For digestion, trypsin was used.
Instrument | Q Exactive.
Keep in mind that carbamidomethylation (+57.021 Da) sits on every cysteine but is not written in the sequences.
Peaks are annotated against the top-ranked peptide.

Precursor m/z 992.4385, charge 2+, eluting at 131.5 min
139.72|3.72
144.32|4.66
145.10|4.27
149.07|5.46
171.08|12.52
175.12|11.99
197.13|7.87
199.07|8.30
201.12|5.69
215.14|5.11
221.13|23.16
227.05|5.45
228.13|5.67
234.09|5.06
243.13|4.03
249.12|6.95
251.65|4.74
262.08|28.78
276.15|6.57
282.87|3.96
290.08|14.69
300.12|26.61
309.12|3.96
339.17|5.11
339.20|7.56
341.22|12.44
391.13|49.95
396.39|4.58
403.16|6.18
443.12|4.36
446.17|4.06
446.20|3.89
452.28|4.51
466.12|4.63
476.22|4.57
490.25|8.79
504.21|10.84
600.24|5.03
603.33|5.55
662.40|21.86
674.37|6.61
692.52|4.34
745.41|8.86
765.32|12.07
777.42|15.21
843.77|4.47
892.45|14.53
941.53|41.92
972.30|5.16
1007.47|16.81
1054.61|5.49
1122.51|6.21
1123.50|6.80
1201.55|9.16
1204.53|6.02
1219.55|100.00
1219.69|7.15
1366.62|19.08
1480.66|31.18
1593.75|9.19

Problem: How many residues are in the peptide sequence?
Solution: 16 residues in total.

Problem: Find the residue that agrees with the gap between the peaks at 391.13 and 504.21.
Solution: The step is 113.08; leucine or isoleucine (L/I) has residue mass 113.08 and matches it.

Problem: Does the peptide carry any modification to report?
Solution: No, there is none to report.

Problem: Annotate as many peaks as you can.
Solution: 175.12: y(1), 215.14: int(EI-CO), 228.13: int(IN), 234.09: a(2), 243.13: int(EI), 262.08: b(2), 290.08: int(CE), 341.22: int(LLN), 391.13: b(3), 403.16: int(CEI), 476.22: a(4), 504.21: b(4), 600.24: b(5)-H2O, 662.40: y(5), 765.32: b(6), 777.42: y(6), 892.45: y(7), 1007.47: y(8), 1122.51: y(9), 1123.50: y(9) 13C, 1201.55: y(10)-H2O, 1219.55: y(10), 1366.62: y(11), 1480.66: y(12), 1593.75: y(13)

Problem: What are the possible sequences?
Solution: TCEINFPDDDDLLNFR
Certainty: 99%